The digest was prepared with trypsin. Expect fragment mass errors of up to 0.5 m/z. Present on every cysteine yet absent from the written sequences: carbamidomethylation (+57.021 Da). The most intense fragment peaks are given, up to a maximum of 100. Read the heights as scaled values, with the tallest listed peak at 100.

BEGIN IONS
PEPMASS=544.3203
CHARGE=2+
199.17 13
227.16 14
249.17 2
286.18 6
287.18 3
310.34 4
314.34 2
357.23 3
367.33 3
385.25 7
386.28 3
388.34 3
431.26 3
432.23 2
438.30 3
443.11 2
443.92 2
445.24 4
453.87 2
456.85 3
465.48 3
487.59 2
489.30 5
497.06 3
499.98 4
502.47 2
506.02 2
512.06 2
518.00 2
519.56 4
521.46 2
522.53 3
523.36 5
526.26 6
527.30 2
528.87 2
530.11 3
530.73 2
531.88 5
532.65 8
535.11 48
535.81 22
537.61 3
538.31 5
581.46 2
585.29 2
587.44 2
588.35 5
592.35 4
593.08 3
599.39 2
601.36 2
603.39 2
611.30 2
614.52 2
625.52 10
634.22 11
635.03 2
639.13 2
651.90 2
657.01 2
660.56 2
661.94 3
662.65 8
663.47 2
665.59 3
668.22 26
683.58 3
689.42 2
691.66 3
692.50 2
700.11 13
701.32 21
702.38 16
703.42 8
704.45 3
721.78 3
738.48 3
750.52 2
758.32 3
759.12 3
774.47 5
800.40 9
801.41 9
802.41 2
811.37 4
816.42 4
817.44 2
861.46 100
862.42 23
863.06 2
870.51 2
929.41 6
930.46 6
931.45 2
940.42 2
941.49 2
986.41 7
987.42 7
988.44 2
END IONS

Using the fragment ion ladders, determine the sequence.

Converting the precursor at m/z 544.3203 (2+) to neutral mass gives 1086.626 Da.

y ions read from the C-terminal end; the starting point is water plus a proton (19.018):
y 388.34: +369.32 = an open gap
y 489.30: +100.96 = T
y 588.35: +99.05 = V
y 703.42: +115.07 = D
y 774.47: +71.05 = A
y 861.46: +86.99 = S
MH+ minus the last y ion: 226.17 = maybe E + P, or L/I + L/I; order not shown

b series, reading in from the N-terminus, initial value a proton (1.007):
b2 227.16: +226.15 = maybe E + P, or L/I + L/I; order not shown
b4 385.25: +158.09 = maybe A + S, or G + T; order not shown
b6 599.39: +214.14 = maybe D + V, or L/I + T; order not shown
b 870.51: +271.12 = maybe D + R; order not shown
b 941.49: +70.98 = A
Last b -> MH+ - H2O (whole peptide): 128.13 = K/Q

Across the two ladders, b 870.51 to the complement of y 388.34: 170.21 = maybe A + V, or G + L/I; order not shown

Reading, N- to C-terminus: [gap 226.15]SADVT[gap 170.21]A(K/Q) (unresolved stretches are given as masses).

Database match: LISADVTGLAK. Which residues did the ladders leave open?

226.15 Da is LI, whose residues add up to 226.168.
170.21 Da is GL, whose residues add up to 170.106.
Whole peptide: calculated 1086.628 Da, measured 1086.626.

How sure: very strong
Explained peaks:
199.17 → a2
227.16 → b2
286.18 → a3
357.23 → a4
385.25 → b4
388.34 → y4
489.30 → y5
535.11 → precursor-H2O++
588.35 → y6
599.39 → b6
703.42 → y7
704.45 → y7 13C
774.47 → y8
861.46 → y9
862.42 → y9 13C
870.51 → b9
941.49 → b10